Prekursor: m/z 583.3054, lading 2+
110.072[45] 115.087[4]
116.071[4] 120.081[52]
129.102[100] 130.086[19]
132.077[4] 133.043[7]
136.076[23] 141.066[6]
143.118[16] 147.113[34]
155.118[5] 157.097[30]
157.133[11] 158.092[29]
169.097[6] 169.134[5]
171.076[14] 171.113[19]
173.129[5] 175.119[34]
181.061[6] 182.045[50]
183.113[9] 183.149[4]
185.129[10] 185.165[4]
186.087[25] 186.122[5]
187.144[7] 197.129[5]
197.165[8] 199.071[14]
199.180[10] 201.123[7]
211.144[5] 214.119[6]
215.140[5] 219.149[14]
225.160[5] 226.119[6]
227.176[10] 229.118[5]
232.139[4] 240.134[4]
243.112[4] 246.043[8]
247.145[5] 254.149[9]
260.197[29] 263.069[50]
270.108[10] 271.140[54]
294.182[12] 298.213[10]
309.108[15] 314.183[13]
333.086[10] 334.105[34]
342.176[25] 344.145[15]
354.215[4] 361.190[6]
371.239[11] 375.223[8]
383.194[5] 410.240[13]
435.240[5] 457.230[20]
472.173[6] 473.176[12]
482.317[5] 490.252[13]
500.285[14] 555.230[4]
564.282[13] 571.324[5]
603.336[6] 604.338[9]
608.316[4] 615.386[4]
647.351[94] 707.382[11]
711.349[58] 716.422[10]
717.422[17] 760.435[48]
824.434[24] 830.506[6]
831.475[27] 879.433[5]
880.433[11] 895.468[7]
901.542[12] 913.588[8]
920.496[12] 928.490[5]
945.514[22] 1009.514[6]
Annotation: [(175.119, "y1 +R"), (435.240, "y3 +M[Oxidation]L"), (564.282, "y4 +E"), (711.349, "y5 +F"), (824.434, "y6 +I"), (895.468, "y7 +A"), (1009.514, "y8 +N"), (157.097, "b2 +GV"), (271.140, "b3 +N"), (342.176, "b4 +A"), (158.092, "y1-NH3"), (371.239, "y3-CH4SO"), (500.285, "y4-CH4SO"), (647.351, "y5-CH4SO"), (760.435, "y6-CH4SO"), (831.475, "y7-CH4SO"), (945.514, "y8-CH4SO"), (129.102, "a2"), (314.183, "a4"), (120.081, "imm. F")]
Assignment: GVNAIFEM[Oxidation]LR
ID confidence: 99%
Elemental formula: C51H84N14O15S
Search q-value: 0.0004

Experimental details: The study covers Spodoptera frugiperda and Trichoplusia ni. The sample: strain: Sf21; material: cells; extract: tryptic peptides, high pH reversed-phase prefractionated; method: MaxQuant Andromeda peak list, HCD FTMS. Protease used: trypsin. Multiply charged fragments may be listed at their singly charged m/z, since the data were charge-deconvoluted.